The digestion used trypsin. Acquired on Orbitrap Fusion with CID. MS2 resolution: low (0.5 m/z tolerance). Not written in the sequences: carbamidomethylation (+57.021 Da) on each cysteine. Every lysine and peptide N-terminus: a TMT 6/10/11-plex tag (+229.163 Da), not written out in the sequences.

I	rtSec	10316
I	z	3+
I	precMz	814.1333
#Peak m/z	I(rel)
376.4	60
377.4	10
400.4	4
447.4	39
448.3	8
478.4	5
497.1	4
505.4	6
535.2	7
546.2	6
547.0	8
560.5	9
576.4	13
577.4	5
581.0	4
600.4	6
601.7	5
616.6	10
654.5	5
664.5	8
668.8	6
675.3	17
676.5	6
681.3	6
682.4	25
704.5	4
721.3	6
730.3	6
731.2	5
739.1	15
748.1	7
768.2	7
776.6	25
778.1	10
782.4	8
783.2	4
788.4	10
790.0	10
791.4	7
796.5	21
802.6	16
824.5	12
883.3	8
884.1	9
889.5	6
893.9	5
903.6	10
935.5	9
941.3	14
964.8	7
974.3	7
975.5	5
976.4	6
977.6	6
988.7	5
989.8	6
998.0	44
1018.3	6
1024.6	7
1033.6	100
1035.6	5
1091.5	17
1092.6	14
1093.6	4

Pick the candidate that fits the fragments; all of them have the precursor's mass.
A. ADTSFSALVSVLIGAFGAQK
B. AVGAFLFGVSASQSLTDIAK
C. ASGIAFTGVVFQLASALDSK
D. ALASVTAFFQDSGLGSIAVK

Choose B, AVGAFLFGVSASQSLTDIAK. Matched b and y ions by option: 2 for A, 12 for B, 7 for C and 2 for D.

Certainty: confident, 99%
Peak annotations: 376.4 [y1], 377.4 [y1 iso1], 400.4 [b2], 447.4 [y2], 448.3 [y2 iso1], 560.5 [y3], 776.6 [b14++ or y5], 788.4 [b6], 889.5 [y6], 935.5 [b7], 941.3 [b17++], 976.4 [y7], 1091.5 [b9], 1092.6 [b9 iso1]